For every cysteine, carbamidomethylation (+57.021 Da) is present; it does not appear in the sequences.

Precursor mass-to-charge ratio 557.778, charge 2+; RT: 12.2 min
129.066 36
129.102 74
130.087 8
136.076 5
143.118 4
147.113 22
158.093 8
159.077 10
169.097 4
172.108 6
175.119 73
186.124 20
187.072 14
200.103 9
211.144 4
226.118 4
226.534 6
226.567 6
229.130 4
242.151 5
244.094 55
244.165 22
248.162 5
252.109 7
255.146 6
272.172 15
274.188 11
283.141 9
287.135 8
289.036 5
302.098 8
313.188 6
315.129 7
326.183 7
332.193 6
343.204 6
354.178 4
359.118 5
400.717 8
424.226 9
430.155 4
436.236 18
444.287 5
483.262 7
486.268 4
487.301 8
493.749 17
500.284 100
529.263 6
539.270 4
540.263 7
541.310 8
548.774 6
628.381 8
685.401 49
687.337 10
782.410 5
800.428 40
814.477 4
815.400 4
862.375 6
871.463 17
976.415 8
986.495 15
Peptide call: GADADGKPLDR 0.99
Modifications: none | Elemental formula: C45H75N15O18 | Calculated monoisotopic mass: 1113.5415 Da | Matched intensity: 62% | Backbone bonds with an ion: 8 of 10 | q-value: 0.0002 | Stretches of unproven order: P8-D10
Fragment annotation: 175.12 -> y1; 500.28 -> y4; 628.38 -> y5; 685.40 -> y6; 343.20 -> y6^2; 800.43 -> y7; 400.72 -> y7^2; 871.46 -> y8; 436.24 -> y8^2; 986.50 -> y9; 493.75 -> y9^2; 529.26 -> y10^2; 129.07 -> b2; 244.09 -> b3; 315.13 -> b4; 430.16 -> b5; 158.09 -> y1-NH3; 483.26 -> y4-NH3; 782.41 -> y7-H2O; 287.14 -> a4; 548.77 -> precursor-H2O^2; 159.08 -> internal AD-CO; 186.12 -> internal GK; 187.07 -> internal AD; 211.14 -> internal PL; 302.10 -> internal DAD; 359.12 -> internal DADG

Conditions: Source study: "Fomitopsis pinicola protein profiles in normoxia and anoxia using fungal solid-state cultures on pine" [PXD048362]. In terms of species, the sample is from Fomitopsis pinicola. Peptides were generated by digestion with trypsin. Instrument: Orbitrap Exploris 480.